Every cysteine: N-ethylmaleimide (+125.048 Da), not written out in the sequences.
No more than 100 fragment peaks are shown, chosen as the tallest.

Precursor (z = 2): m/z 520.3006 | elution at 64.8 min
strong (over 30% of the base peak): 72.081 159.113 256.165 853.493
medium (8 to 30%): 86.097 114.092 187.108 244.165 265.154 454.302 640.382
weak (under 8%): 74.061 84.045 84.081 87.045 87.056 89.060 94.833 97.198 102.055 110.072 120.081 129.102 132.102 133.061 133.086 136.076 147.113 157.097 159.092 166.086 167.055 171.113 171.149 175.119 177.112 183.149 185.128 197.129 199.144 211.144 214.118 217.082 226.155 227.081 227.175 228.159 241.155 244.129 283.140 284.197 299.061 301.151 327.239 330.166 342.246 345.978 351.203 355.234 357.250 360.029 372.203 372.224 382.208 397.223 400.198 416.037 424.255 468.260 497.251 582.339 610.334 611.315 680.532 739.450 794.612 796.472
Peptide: SVGGVWPLPK (confidence 99%)
Formula: C50H78N12O12; Calculated monoisotopic mass: 1038.5862 Da; Precursor mass error: +0.4 ppm; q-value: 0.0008; Protein match: Beta-hexosaminidase A (hex-1, Q22492)
Annotated peaks:
m/z 72.081: immonium V
m/z 84.081: immonium K-NH3
m/z 86.097: immonium L/I
m/z 129.102: y1-H2O
m/z 147.113: y1
m/z 157.097: int(VG)
m/z 159.092: immonium W
m/z 159.113: a2
m/z 183.149: int(PL-CO)
m/z 187.108: b2
m/z 211.144: int(PL)
m/z 214.118: int(VGG)
m/z 226.155: y2-H2O
m/z 244.129: b3
m/z 244.165: y2
m/z 283.140: b4-H2O
m/z 301.151: b4
m/z 357.250: y3
m/z 382.208: b5-H2O
m/z 397.223: int(WPL)
m/z 400.198: int(GGVW)
m/z 454.302: y4
m/z 640.382: y5
m/z 739.450: y6
m/z 796.472: y7
m/z 853.493: y8

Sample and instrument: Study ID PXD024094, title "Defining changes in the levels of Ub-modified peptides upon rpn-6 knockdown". Derived from Caenorhabditis elegans. Sample details: material: whole worms; genotype: wild type; time: day 5 of adulthood; extract: diGly (K-ε-GG) peptide enrichment; treatment: rpn-6 RNAi. Proteolysis: trypsin. Data were collected with HCD fragmentation on Q Exactive HF.